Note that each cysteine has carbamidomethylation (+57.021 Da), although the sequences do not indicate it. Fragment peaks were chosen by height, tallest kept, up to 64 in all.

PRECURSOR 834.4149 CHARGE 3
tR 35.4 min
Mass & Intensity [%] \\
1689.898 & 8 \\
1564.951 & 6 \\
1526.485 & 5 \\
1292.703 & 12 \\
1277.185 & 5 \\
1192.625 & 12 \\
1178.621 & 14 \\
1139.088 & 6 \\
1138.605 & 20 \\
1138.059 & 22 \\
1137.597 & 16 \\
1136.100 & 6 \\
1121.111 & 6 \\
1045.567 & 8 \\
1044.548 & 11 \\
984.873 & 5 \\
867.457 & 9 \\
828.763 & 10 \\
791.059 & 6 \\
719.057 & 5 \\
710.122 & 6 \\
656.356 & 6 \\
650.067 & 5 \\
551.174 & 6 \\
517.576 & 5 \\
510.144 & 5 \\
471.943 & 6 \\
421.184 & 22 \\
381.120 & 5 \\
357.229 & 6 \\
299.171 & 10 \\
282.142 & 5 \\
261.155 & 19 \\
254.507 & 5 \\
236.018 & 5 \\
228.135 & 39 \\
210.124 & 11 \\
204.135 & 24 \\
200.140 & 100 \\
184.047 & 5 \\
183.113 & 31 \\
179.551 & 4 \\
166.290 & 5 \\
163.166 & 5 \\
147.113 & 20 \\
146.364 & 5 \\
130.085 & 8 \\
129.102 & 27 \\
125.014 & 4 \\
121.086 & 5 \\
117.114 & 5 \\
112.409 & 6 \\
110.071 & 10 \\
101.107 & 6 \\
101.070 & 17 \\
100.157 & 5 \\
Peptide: QVAQNLDRFHTFPRLAGECGGK
Reliability: very likely
Lower-ranked matches: none close
PTMs: only the fixed ones; Theoretical neutral mass: 2500.2394 Da; Share of listed intensity explained: 49%; Protein: Delta-1-pyrroline-5-carboxylate dehydrogenase, mitochondrial (ALDH4A1, P30038); Observed mass: 2500.223 Da; Order not fixed by the main ion series: Q1-V2, Q4-E18
Assigned peaks: 147.113 y1 +K; 204.135 y2 +G; 261.155 y3 +G; 421.184 y4 +C; 228.135 b2 +QV; 299.171 b3 +A; 129.102 y1-H2O; 130.085 y1-NH3; 210.124 b2-H2O; 282.142 b3-NH3; 101.070 a1; 200.140 a2; 101.107 imm K; 110.071 imm H

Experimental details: Sampled organism(s): Homo sapiens. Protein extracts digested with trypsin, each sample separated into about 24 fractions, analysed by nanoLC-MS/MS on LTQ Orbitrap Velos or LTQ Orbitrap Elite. The digesting enzyme was trypsin. Fragmentation by HCD.